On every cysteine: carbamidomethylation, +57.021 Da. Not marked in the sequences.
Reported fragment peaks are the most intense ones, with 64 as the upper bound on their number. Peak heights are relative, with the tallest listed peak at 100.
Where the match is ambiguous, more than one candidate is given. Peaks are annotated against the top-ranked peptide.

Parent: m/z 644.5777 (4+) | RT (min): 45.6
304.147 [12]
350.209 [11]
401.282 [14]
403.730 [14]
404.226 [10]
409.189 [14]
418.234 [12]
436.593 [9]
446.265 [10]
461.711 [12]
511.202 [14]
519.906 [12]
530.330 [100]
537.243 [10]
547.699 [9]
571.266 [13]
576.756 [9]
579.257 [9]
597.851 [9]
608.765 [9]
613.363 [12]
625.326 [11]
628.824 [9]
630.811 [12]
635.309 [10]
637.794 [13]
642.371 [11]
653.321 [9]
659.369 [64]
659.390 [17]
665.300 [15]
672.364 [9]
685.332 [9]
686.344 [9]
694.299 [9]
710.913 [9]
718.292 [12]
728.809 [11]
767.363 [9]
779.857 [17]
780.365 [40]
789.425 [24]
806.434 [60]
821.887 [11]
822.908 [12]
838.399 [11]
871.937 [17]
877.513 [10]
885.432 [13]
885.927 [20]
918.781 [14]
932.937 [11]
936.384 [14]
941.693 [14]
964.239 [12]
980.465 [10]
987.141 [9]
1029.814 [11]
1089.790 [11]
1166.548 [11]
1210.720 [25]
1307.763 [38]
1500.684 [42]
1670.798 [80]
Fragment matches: 401.282 y3, 530.330 y4, 659.369 y5, 806.434 y6, 403.730 y6(2+), 685.332 b12(2+), 1500.684 b13, 519.906 b14(3+), 1670.798 b15, 885.432 b16(2+), 789.425 y6-NH3, 885.927 b16(2+) M+1
Candidate: IDLHPEAVDNHQMGLVFEELIR [high]
PTMs: none; Elemental formula: C114H179N31O35S; Calculated monoisotopic mass: 2574.2901 Da; Error: -3.2 ppm; Bonds covered: 8 of 21; Protein match: site-specific DNA-methyltransferase (adenine-specific) (CCNA_00656, A0A0H3C6A9); Location: 141-162

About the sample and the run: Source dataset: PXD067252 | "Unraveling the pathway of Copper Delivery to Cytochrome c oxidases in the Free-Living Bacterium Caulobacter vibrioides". The sample under study is from Caulobacter vibrioides NA1000. The sample: strain: NA1000; material: whole cells. enzyme=trypsin. Note that the instrument was timsTOF Pro.